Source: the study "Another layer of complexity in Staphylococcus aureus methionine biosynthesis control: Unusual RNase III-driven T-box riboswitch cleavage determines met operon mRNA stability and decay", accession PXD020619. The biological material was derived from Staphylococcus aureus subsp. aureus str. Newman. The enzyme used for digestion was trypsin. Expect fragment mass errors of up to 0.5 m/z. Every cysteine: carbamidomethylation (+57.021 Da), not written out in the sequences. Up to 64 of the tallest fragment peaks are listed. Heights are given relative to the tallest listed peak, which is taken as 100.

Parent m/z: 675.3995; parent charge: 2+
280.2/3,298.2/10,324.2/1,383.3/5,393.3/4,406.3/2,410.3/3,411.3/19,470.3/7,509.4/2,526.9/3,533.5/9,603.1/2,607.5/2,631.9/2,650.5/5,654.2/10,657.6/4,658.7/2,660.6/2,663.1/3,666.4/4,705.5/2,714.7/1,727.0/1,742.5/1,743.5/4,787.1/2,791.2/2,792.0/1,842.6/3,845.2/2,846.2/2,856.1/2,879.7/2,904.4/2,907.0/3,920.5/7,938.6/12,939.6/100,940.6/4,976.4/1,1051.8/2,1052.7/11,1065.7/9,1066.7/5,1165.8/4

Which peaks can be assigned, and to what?
410.3 y4; 509.4 y5 +V; 743.5 y7 +AY; 842.6 y8 +V; 939.6 y9 +P; 470.3 y9^2; 1052.7 y10 +L; 526.9 y10^2; 1165.8 y11 +I; 631.9 y12^2 +P; 298.2 b3 +SPI; 411.3 b4 +L; 607.5 b6 +PV; 940.6 b9 +AYV; 280.2 b3-18; 383.3 a4; 650.5 a7

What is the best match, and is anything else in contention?
SPILPVAYVGPTK(+8.01) (0.99)

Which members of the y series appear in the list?
y4, y5, y7, y8, y9, y10, y11 and y12.

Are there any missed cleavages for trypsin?
Zero.

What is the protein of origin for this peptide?
1-acyl-sn-glycerol-3-phosphate acyltransferase (plsC, A0A0H3K8S4), residues 136 to 148.